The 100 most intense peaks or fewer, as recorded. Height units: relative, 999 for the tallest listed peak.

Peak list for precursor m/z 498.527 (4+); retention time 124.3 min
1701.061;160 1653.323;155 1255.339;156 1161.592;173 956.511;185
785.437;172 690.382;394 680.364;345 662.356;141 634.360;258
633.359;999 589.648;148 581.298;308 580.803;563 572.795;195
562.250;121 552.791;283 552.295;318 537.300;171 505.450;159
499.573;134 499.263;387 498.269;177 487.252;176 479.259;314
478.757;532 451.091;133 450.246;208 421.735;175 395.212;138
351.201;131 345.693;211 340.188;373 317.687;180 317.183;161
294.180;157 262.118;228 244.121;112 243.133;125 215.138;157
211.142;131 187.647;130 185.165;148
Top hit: IHH(cam)ANLVNFGVVPLEFK (very low); or IH(cam)HANLVNFGVVPLEFK (very low)
Too few site-determining ions to place the modification firmly.
Marked peaks for the leading candidate:
y2 294.180
y5^2 317.183
int. PLE 340.188
b7^2 421.735
b8^2 478.757
b8^2 M+1 479.259
int. PLEF 487.252
b9^2 552.295
b10^2 580.803
y5 633.359
y5 M+1 634.360
b8 956.511

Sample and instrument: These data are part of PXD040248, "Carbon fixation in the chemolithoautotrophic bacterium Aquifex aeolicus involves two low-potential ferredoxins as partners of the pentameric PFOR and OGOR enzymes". Sample origin: Aquifex aeolicus. Sample conditions: strain: VF5; material: cells; medium: SME mineral medium with H2/CO2 and thiosulfate; time: late exponential phase; extract: soluble fraction. Digested with trypsin. Measured on Q Exactive (HCD).